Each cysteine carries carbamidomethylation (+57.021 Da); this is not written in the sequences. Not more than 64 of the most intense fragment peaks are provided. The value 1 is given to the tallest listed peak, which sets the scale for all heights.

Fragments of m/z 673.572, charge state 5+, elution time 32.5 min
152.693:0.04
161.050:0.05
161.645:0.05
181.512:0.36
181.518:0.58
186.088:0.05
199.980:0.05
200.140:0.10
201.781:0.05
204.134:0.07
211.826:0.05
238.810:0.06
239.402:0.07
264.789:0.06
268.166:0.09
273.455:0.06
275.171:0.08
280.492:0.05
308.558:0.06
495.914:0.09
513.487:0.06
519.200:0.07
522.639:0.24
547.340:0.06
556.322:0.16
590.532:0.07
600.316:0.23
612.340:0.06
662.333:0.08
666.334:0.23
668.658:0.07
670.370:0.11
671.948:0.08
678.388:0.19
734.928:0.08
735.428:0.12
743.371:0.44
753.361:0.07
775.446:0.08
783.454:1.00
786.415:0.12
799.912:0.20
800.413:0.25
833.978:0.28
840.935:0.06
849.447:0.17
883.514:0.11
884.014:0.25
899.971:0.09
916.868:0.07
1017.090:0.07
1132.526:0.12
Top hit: AKPSKVNSDFQEPGLVTPLGTLLRPLNSEAGK
Est. probability: 90%
Elemental formula: C149H247N41O47; Backbone bonds with an ion: 10 of 31; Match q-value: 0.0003; Organism: Chlamydomonas reinhardtii; Observed mass: 3362.824 Da; Order not shown by the fragments: A1-K2, P3-E12, P13-G14, G20-E29, G31-K32
Identified fragments: 200.140 b2, 204.134 y2, 268.166 int. PGL, 275.171 y3, 495.914 b14^3, 522.639 y15^3, 556.322 y16^3, 600.316 b17^3, 666.334 b12^2, 678.388 y13^2, 734.928 y14^2, 735.428 y14^2 iso1, 743.371 b14^2, 783.454 y15^2, 799.912 b15^2, 800.413 b15^2 iso1, 833.978 y16^2, 840.935 b16-17^2, 849.447 b16^2, 883.514 y17^2, 899.971 b17^2, 1017.090 y20^2

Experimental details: The sample under study is from Chlamydomonas reinhardtii. Experimental condition: strain: CC-4422 (dhc1b-3, mt+); genotype: dhc1b-3 temperature-sensitive dynein-2 heavy chain mutant; material: cilia; treatment: 34 °C for 10 hours, in situ DSSO cross-linking; medium: Tris-acetate-phosphate (TAP); extract: DSSO cross-linked peptides, size exclusion chromatography fraction; fraction: SEC B2. Peptides were produced with trypsin as the protease. MS instrument: Orbitrap Eclipse.